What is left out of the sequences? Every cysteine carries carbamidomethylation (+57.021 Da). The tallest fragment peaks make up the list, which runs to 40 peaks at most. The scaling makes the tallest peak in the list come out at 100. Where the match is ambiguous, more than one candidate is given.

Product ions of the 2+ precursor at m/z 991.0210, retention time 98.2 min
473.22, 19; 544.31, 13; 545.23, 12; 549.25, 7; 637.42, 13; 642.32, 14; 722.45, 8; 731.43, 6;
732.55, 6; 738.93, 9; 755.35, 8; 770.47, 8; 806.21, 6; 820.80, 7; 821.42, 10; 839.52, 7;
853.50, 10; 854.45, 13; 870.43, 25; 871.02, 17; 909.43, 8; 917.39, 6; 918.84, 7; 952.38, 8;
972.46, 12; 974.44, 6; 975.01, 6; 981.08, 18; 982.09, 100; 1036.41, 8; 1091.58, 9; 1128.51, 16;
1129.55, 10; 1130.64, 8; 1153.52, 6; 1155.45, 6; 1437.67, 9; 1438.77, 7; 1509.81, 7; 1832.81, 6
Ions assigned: 473.22 = y3 +YYK; 544.31 = y4 +A; 853.50 = y7 +PLV; 738.93 = y12++; 642.32 = b5; 770.47 = b6 +Q; 1128.51 = b9 +QTE; 1437.67 = b12 +PLV; 870.43 = a7; 982.09 = precursor-H2O++; 1129.55 = b9 13C; 1438.77 = b12 13C
Possible sequences: {"LEVYHQQTEPLVAYYK": 0.99}
PTMs: none | Monoisotopic mass: 1979.9993 Da | Error: +14.2 ppm | Bond coverage: 6 of 15 | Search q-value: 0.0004 | Protein: Adenylate kinase (adk, S7TWF4) | Protein positions: 168-183 | Organism: Desulfococcus multivorans

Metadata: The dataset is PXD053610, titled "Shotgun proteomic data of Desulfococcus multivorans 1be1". Organism of origin: Desulfococcus multivorans DSM 2059. Sample details: strain: 1be1 (DSM 2059); material: cells; extract: whole-cell lysate, tryptic digest (soluble proteins, shotgun). The protein sample was treated with trypsin for digestion. Instrument: Bruker Daltonics amaZon series. The fragment scans are low resolution (about ±0.5 m/z).